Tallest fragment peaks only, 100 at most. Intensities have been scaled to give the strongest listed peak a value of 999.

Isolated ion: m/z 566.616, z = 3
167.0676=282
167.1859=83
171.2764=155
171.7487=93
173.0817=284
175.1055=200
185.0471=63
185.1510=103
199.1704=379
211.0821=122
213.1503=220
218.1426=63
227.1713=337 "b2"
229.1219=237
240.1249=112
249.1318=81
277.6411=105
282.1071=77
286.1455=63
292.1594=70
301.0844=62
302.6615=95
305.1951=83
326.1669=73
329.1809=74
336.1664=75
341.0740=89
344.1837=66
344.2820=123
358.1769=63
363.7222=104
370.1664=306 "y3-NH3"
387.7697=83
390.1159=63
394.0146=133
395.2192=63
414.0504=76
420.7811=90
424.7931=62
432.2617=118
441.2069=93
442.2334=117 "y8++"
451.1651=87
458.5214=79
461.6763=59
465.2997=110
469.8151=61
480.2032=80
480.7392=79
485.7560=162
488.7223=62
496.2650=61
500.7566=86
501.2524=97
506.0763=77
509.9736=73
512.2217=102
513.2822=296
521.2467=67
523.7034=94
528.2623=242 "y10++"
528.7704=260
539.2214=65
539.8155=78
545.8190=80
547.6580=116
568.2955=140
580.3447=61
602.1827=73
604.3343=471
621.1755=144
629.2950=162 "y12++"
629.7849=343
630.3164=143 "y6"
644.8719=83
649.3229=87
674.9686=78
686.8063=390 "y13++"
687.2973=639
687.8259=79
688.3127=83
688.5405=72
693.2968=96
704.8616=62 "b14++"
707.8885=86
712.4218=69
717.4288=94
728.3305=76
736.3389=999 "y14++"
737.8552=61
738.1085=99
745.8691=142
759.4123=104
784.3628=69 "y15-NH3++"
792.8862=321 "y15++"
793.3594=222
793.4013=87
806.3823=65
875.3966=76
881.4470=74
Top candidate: LLVDSDGDRPSGVPDR
Reliability: 99%
Modifications: none
Formula: C70H116N22O27
Calculated mass: 1696.8380 Da
Share of listed intensity explained: 23%
Bonds covered: 8 of 15
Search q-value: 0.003

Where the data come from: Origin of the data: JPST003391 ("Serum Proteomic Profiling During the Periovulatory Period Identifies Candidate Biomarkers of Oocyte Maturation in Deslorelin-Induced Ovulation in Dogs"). Sample details: organism: Canis lupus familiaris; material: serum; health: anestrus female, estrus induced; treatment: deslorelin implant; dose: 4.7 mg subcutaneous; method: nanoLC-MS/MS, Q-TOF impact II, positive mode, label-free. Proteins were digested with trypsin.